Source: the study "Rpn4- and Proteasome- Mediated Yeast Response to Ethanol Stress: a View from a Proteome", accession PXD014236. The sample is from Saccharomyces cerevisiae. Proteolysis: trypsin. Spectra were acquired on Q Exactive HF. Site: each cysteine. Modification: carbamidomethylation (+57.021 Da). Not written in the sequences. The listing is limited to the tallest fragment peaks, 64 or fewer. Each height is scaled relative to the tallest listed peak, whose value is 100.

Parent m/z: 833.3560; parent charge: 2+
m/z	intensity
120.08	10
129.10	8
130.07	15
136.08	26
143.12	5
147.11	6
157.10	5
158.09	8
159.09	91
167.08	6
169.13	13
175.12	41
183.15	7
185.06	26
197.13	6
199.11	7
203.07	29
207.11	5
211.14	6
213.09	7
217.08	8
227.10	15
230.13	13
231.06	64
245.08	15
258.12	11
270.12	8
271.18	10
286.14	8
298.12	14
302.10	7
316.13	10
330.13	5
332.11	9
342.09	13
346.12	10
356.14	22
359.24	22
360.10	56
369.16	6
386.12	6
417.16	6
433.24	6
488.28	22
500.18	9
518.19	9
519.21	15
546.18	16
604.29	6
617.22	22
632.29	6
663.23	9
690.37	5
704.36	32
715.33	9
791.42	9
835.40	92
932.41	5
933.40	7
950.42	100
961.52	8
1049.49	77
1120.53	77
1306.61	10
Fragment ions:
175.12	y1
359.24	y3
488.28	y4
704.36	y6
835.40	y7
950.42	y8
1049.49	y9
1120.53	y10
1306.61	y11
231.06	b2
360.10	b3
546.18	b4
617.22	b5
158.09	y1-NH3
271.18	y2-NH3
932.41	y8-H2O
933.40	y8-NH3
342.09	b3-H2O
203.07	a2
332.11	a3
518.19	a4
217.08	internal-SE
230.13	internal-WA-CO
245.08	internal-DE
258.12	internal-WA
286.14	internal-AVD
298.12	internal-EW-H2O
316.13	internal-EW
330.13	internal-EEA
346.12	internal-SEE
417.16	internal-SEEA
159.09	Imm-W
Peptide call: DDEWAVDMSEEAIR, 99%
Modifications: none
Theoretical neutral mass: 1664.6988 Da
Precursor error: -0.8 ppm
Intensity explained: 75%
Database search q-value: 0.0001
Taxon: Saccharomyces cerevisiae
Observed mass: 1664.697 Da